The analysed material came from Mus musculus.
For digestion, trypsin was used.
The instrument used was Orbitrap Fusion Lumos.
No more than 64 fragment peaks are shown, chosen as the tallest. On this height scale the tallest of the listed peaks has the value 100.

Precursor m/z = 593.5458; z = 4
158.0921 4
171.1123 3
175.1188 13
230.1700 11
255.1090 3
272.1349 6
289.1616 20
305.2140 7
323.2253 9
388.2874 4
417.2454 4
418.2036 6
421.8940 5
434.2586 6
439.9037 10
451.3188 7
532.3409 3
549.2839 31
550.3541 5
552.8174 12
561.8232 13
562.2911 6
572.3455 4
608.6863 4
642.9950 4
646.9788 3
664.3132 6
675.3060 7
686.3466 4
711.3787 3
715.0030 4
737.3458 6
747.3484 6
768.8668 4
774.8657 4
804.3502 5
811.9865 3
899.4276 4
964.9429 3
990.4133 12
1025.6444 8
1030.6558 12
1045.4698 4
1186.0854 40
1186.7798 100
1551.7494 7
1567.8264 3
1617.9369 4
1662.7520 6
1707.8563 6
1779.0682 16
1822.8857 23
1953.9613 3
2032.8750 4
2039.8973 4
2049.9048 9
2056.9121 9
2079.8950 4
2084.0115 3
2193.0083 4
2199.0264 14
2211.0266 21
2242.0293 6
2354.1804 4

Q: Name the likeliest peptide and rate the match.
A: [TMTpro]-EDDRK[TMTpro]EGEEQEENR
How sure: very strong, 99%

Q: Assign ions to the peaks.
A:
* 158.0921 = y1-NH3
* 175.1188 = y1
* 272.1349 = y2-NH3
* 289.1616 = y2
* 305.2140 = cleaved tag
* 418.2036 = y3
* 434.2586 = b1
* 549.2839 = b2
* 664.3132 = b3
* 675.3060 = y5
* 711.3787 = b7-NH3^2
* 804.3502 = y6
* 990.4133 = y8
* 1186.0854 = precursor^2
* 1551.7494 = y10
* 1567.8264 = b8
* 1707.8563 = y11
* 1822.8857 = y12
* 1953.9613 = b11

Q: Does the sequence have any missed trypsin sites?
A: 2 in total, after R4 and K5.